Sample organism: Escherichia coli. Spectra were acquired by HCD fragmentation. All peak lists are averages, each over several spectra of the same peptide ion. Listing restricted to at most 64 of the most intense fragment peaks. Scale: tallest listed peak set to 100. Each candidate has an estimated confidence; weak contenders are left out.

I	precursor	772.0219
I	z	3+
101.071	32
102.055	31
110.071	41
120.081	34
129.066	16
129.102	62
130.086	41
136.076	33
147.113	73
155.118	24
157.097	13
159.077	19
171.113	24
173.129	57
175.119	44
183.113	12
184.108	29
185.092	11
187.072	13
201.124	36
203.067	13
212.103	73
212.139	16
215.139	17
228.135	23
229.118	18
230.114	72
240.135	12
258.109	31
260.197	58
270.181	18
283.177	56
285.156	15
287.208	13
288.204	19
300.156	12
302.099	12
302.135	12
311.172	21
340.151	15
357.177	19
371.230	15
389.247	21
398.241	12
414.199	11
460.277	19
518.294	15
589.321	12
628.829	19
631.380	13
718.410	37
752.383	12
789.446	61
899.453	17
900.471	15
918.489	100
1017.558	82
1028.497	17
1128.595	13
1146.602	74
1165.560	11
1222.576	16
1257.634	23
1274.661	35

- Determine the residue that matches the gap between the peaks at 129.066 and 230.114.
  Taking the difference yields 101.048, in agreement with threonine (T), residue mass 101.048.

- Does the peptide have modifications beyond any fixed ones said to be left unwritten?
  No modification to report.

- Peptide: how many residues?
  Residues: 21.

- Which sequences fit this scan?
  AGTVSDLGEDFGHEFYEAELK
Confidence: 99%
Next best: none in contention

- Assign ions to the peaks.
  147.11 = y1, 260.20 = y2, 460.28 = y4, 589.32 = y5, 752.38 = y6, 899.45 = y7, 1028.50 = y8, 1165.56 = y9, 1222.58 = y10, 129.07 = b2, 230.11 = b3, 129.10 = y1-H2O, 130.09 = y1-NH3, 371.23 = y3-H2O, 212.10 = b3-H2O, 311.17 = b4-H2O, 101.07 = a2, 300.16 = int LGE, 302.10 = int GED, 302.14 = int VSD, 102.06 = immonium E, 110.07 = immonium H, 120.08 = immonium F, 136.08 = immonium Y, 900.47 = y7 iso1

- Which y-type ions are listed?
  y1, y2, y4, y5, y6, y7, y8, y9 and y10.

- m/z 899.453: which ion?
  Peak at m/z 899.453, assigned y7: the last 7 residues (FYEAELK), charge 1+.